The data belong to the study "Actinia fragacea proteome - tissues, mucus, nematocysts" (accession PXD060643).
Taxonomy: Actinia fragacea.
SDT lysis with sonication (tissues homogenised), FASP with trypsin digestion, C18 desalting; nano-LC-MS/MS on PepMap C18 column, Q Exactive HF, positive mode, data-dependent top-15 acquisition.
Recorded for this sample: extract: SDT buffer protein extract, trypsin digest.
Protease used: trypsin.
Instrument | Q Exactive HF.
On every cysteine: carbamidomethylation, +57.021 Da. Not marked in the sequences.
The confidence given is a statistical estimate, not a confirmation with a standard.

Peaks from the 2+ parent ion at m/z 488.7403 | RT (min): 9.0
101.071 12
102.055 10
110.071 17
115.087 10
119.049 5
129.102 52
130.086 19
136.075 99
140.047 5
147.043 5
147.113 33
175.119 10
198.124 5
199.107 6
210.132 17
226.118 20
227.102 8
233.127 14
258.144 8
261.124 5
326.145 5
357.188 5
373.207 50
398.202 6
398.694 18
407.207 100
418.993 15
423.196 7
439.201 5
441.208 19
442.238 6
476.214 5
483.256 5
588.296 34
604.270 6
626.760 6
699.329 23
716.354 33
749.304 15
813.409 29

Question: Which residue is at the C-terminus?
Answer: K, lysine.

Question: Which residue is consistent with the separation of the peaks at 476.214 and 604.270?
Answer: Peak-to-peak difference 128.056; matches glutamine (Q), residue mass 128.059.

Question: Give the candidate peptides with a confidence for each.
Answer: YPQSQPEK
Probability correct: 99%

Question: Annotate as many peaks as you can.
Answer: 101.071 (immonium Q); 102.055 (immonium E); 129.102 (y1-H2O+); 130.086 (y1-NH3+); 136.075 (immonium Y); 147.113 (y1+); 198.124 (internal PQ-CO); 199.107 (internal PE-CO); 226.118 (internal PQ); 227.102 (internal PE); 233.127 (a2+); 258.144 (y2-H2O+); 261.124 (b2+); 373.207 (y3+); 398.202 (y7-H2O++); 398.694 (y7-NH3++); 407.207 (y7++); 441.208 (internal PQSQ); 476.214 (b4+); 483.256 (y4-H2O+); 588.296 (y5+); 604.270 (b5+); 699.329 (y6-NH3+); 716.354 (y6+); 813.409 (y7+)